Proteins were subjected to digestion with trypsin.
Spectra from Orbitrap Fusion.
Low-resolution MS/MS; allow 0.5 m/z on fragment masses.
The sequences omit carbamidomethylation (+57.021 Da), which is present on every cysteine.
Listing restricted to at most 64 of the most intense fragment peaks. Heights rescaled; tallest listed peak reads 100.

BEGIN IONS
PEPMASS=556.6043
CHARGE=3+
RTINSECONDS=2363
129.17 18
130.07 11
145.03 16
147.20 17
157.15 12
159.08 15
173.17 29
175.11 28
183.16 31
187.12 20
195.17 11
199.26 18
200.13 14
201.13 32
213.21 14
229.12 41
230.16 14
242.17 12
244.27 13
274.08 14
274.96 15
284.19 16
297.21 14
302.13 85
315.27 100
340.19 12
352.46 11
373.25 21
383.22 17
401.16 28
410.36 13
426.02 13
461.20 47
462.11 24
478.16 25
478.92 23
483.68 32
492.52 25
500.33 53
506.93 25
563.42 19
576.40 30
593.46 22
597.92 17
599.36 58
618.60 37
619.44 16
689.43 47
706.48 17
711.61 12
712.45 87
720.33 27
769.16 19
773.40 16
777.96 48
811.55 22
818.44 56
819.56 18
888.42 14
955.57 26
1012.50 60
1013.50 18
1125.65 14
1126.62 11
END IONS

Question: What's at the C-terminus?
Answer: Residue: arginine (R).

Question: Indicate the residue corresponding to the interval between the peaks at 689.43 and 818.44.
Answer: Taking the difference yields 129.01, in agreement with glutamate (E), residue mass 129.04.

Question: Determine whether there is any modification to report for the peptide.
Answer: None.

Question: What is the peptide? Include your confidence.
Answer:
- LDGEQLGHEIDAQSR: secure, 99%

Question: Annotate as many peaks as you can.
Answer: 1012.50 = y9; 818.44 = y7; 777.96 = y14++; 461.20 = y4; 689.43 = y6; 229.12 = b2; 201.13 = a2; 576.40 = y5; 175.11 = y1; 720.33 = y13++; 955.57 = y8; 506.93 = y9++; 478.16 = y8++; 373.25 = y3-NH3; 563.42 = y10++; 1013.50 = y9 M+1; 819.56 = y7 M+1; 1125.65 = y10; 426.02 = b8++; 157.15 = y1-H2O; 1126.62 = y10 M+1

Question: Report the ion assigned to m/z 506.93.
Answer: m/z 506.93 is labelled y9++, which refers to the last 9 residues (GHEIDAQSR), charge 2+.

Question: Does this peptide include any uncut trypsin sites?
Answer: Count: 0.

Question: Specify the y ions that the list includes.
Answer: y1, y4, y5, y6, y7, y8, y9, y10, y13 and y14.